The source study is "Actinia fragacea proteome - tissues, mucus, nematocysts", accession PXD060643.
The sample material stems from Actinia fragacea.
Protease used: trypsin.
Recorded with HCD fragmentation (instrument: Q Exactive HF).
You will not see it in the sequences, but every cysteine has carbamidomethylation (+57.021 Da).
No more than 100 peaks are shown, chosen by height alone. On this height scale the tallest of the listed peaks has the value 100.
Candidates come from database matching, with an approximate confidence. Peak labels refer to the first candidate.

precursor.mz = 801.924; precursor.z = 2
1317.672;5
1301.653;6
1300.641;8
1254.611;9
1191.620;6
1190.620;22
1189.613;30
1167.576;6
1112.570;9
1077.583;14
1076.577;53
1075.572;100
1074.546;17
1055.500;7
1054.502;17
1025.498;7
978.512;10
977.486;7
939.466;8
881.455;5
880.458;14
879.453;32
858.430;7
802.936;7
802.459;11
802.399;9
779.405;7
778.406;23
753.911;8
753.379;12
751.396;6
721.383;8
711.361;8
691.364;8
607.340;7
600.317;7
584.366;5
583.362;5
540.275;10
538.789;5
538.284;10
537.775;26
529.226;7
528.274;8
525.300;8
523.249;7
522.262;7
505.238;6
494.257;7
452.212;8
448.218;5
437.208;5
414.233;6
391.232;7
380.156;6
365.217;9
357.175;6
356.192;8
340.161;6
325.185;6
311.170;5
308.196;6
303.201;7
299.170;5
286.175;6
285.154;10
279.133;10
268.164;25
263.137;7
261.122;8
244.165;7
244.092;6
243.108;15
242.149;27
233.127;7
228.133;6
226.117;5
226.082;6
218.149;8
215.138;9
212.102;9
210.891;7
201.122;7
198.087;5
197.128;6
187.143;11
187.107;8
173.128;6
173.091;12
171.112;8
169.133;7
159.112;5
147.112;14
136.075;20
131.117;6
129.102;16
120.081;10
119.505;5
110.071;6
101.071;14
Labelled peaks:
m/z 101.071: Imm-Q
m/z 120.081: Imm-F
m/z 129.102: y1-H2O
m/z 147.112: y1
m/z 173.091: b2
m/z 201.122: y2-NH3
m/z 218.149: y2
m/z 268.164: b3-H2O
m/z 285.154: internal-GNL
m/z 286.175: b3
m/z 311.170: internal-NPV
m/z 340.161: internal-QNP
m/z 356.192: internal-IQN
m/z 357.175: internal-NLE
m/z 365.217: y3
m/z 414.233: b4
m/z 494.257: y4
m/z 528.274: b5
m/z 607.340: y5
m/z 721.383: y6
m/z 778.406: y7
m/z 779.405: y7 isotope
m/z 879.453: y8
m/z 880.458: y8 isotope
m/z 881.455: y8 2nd isotope
m/z 978.512: y9
m/z 1075.572: y10
m/z 1076.577: y10 isotope
m/z 1077.583: y10 2nd isotope
m/z 1189.613: y11
m/z 1190.620: y11 isotope
m/z 1191.620: y11 2nd isotope
m/z 1300.641: y12-NH3
m/z 1301.653: y12-NH3 isotope
m/z 1317.672: y12
Peptide call: ATIQNPVTGNLEFAK
Chance of being right: 0.99
Could also be: n/a
Intensity explained: 49%; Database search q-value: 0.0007; Protein match: procollagen-proline 4-dioxygenase (LOC116299395, A0A6P8I5R4); Location: 375-389; Residues whose order the peaks leave open: A1-T2